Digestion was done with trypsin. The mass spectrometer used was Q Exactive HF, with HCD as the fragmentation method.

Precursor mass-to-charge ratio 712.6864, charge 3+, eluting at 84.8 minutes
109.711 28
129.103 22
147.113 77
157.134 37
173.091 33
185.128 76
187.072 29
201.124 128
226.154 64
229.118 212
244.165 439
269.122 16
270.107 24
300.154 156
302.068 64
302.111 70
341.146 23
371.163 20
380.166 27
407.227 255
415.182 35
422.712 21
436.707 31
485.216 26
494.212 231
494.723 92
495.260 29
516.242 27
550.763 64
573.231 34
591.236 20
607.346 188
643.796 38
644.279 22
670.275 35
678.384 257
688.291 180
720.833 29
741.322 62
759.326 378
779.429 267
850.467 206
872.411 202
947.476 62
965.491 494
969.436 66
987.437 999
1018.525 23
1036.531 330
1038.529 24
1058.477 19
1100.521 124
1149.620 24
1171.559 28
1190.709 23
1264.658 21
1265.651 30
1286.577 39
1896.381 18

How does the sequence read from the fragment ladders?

The precursor ion at m/z 712.6864 carries charge 3+, so its neutral mass is 2135.037 Da.

y ions in order from the C-terminus, measured from water plus a proton (19.018):
y1 147.113: +128.095 = K
y2 244.165: +97.052 = P
y3 407.227: +163.062 = Y
y5 607.346: +200.119 = a gap (could be L/I + S, or T + V, in either order)
y6 678.384: +71.038 = A
y7 779.429: +101.045 = T
y8 850.467: +71.038 = A
y9 965.491: +115.024 = D
y10 1036.531: +71.040 = A
y11 1149.620: +113.089 = L/I
The last y ion falls 986.42 short of MH+, which corresponds to a stretch of undetermined residues

b series, N-terminal residue first, counted from a proton (1.007):
b(n) 516.242: +515.235 = a stretch of undetermined residues
b(n) 688.291: +172.049 = a gap (could be D + G, in either order)
b(n) 759.326: +71.035 = A
b(n) 872.411: +113.085 = L/I
b(n) 987.437: +115.026 = D
b(n) 1100.521: +113.084 = L/I
b(n) 1171.559: +71.038 = A
b(n) 1286.577: +115.018 = D

So far the sequence reads [515.235][172.049]ALDLADATA[200.119]YPK, with masses in place of the unread parts. L stands for leucine or isoleucine, which have the same mass.

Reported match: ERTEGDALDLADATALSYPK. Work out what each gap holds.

515.235: ERTE, 515.234 by calculation
172.049: GD, 172.048 by calculation
200.119: LS, 200.116 by calculation
Peptide mass: 2135.038 Da (calculated).

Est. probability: 99%
Annotated peaks: 129.103 y1-H2O | 147.113 y1 | 157.134 int. AL-CO | 173.091 int. AT | 185.128 int. AL | 187.072 int. EG | 201.124 int. LS | 226.154 y2-H2O | 229.118 int. LD | 244.165 y2 | 269.122 b2-NH3 | 300.154 int. DAL | 371.163 b7-H2O++ | 380.166 b7++ | 407.227 y3 | 415.182 int. DALD | 436.707 b8++ | 485.216 b9-H2O++ | 516.242 b4 | 550.763 b10++ | 607.346 y5 | 643.796 b12++ | 670.275 b6-H2O | 678.384 y6 | 688.291 b6 | 720.833 b14-H2O++ | 741.322 b7-H2O | 759.326 b7 | 779.429 y7 | 850.467 y8 | 872.411 b8 | 947.476 y9-H2O | 965.491 y9 | 969.436 b9-H2O | 987.437 b9 | 1018.525 y10-H2O | 1036.531 y10 | 1100.521 b10 | 1149.620 y11 | 1171.559 b11 | 1286.577 b12